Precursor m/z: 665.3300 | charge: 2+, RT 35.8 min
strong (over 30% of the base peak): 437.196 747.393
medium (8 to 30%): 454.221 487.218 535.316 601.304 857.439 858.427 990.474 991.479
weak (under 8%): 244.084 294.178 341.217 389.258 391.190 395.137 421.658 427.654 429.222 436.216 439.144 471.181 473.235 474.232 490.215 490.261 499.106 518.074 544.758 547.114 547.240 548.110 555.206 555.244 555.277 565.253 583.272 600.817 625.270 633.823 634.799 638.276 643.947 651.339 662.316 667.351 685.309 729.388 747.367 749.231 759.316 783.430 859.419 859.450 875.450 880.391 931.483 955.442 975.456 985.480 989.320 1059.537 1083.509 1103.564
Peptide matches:
  EPLDQPDFLQK	confident, 99%
PTMs: none
Elemental formula: C60H92N14O20
Theoretical neutral mass: 1328.6612 Da
Mass error: -11.9 ppm
Intensity explained: 49%
Bond coverage: 5 of 10
Stretches of unproven order: E1-P2, P6-D7, F8-K11
Peak labels: 747.393 (y(6)); 437.196 (b(4)-H2O); 858.427 (y(7)-NH3); 454.221 (int PLDQ); 990.474 (y(8)); 535.316 (y(4)); 857.439 (y(7)-H2O); 1103.564 (y(9)); 565.253 (b(5)-H2O); 473.235 (int PDFL); 875.450 (y(7)); 729.388 (y(6)-H2O); 429.222 (y(7)-H2O^2); 583.272 (b(5))

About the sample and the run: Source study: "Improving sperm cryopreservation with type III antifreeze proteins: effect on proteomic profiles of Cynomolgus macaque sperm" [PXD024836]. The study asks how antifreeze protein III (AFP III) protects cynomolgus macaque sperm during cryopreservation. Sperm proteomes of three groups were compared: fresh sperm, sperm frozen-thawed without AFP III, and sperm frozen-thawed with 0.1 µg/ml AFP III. Conditions of this sample: organism: Macaca fascicularis; material: sperm. Proteolytic enzyme: trypsin. Spectrometer: timsTOF Pro.